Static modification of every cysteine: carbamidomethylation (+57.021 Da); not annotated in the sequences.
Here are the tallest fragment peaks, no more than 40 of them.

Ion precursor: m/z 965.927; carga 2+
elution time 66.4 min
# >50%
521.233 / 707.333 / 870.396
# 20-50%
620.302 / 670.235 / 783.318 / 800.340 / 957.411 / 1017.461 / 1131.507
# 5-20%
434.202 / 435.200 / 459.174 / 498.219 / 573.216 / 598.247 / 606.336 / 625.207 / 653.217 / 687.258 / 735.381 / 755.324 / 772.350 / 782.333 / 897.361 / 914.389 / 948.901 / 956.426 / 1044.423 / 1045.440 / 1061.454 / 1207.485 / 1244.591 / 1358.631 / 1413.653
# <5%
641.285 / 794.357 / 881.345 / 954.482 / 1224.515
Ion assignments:
434.202 → y4
459.174 → b4
521.233 → y5
573.216 → b5
620.302 → y6
670.235 → b6-17
687.258 → b6
707.333 → y7
772.350 → a7
782.333 → b7-18
783.318 → b7-17
794.357 → y14^2
800.340 → b7
870.396 → y8
897.361 → b8-17
914.389 → b8
957.411 → p-17^2
1017.461 → y9
1044.423 → b9-17
1061.454 → b9
1131.507 → y10
1207.485 → b10-17
1224.515 → b10
1244.591 → y11
1358.631 → y12
Potential peptides: {"DDLDNNLNFYSVSSDGR": "99%"}
Modified residues: none; Formula: C80H119N23O33; Calculated mass: 1929.8341 Da; Share of listed intensity explained: 87%; Cleavages seen: 11 of 16; Measured neutral mass: 1929.839 Da; Residues the ladder does not order: D1-L3, S14-R17

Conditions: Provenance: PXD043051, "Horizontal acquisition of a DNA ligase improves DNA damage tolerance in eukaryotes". The sample was sourced from Adineta vaga. Recorded for this sample: material: whole animal soluble protein extract. Proteins were subjected to digestion with trypsin. Spectrometer: timsTOF Pro.